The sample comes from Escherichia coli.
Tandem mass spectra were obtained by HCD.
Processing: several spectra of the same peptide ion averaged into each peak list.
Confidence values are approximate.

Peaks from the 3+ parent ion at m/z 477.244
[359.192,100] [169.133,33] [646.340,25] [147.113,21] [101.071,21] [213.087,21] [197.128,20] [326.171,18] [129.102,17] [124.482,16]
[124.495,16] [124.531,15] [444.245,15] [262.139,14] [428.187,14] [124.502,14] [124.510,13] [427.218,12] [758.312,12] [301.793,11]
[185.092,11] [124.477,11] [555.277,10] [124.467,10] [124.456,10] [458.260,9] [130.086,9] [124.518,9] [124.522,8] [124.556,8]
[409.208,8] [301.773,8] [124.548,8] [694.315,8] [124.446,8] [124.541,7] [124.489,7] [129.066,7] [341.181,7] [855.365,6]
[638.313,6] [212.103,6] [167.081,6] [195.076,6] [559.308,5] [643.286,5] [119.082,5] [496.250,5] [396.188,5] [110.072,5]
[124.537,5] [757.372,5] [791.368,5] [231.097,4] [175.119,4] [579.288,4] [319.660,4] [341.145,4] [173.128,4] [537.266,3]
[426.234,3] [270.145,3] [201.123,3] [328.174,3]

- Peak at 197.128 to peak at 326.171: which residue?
  gap=129.043; residue=glutamate (E); residue mass=129.043

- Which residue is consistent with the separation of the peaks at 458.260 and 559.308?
  Peak-to-peak difference 101.048; matches threonine (T), residue mass 101.048.

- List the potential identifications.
  PVETQTQSTVPDK
Match probability: 99%

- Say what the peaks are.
  147.113 is y1; 262.139 is y2; 359.192 is y3; 458.260 is y4; 559.308 is y5; 646.340 is y6; 197.128 is b2; 326.171 is b3; 427.218 is b4; 555.277 is b5; 129.102 is y1-H2O; 130.086 is y1-NH3; 341.181 is y3-H2O; 757.372 is y7-NH3; 409.208 is b4-H2O; 537.266 is b5-H2O; 638.313 is b6-H2O; 169.133 is a2; 173.128 is TV-CO internal; 185.092 is PD-CO internal; 201.123 is TV internal; 213.087 is PD internal; 231.097 is ET internal; 101.071 is Imm-Q